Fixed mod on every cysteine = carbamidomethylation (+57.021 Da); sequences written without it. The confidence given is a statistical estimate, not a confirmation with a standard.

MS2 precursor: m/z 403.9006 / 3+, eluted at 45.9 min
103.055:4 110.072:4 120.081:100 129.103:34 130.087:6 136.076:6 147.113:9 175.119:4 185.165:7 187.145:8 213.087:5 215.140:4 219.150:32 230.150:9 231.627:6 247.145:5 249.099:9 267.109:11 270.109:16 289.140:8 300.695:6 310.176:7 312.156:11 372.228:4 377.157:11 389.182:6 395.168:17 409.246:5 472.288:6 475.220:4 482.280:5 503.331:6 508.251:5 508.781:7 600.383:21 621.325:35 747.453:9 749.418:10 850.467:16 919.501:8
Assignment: FVITKPDVYK, 0.99
PTMs: none; Calculated monoisotopic mass: 1208.6805 Da; Matched intensity: 64%; Precursor neutral mass: 1208.680 Da
Peaks accounted for: 120.081 (Imm-F), 129.103 (y1-H2O), 130.087 (y1-NH3), 136.076 (Imm-Y), 147.113 (y1), 187.145 (int(IT-CO)), 213.087 (int(PD)), 215.140 (int(IT)), 219.150 (a2), 230.150 (int(TK)), 247.145 (b2), 310.176 (y2), 312.156 (int(PDV)), 409.246 (y3), 475.220 (int(PDVY)), 482.280 (y8^2+), 621.325 (y5), 749.418 (y6), 850.467 (y7)
Probable co-eluting peptide: EHQISPGDFPSLRK (4+, m/z 403.46): 267.109 (b2), 395.168 (b3), 503.331 (y4), 508.251 (b4), 600.383 (y5), 747.453 (y6), 919.501 (y8)

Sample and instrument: Source organism: Homo sapiens. For these spectra the fragmentation method was HCD.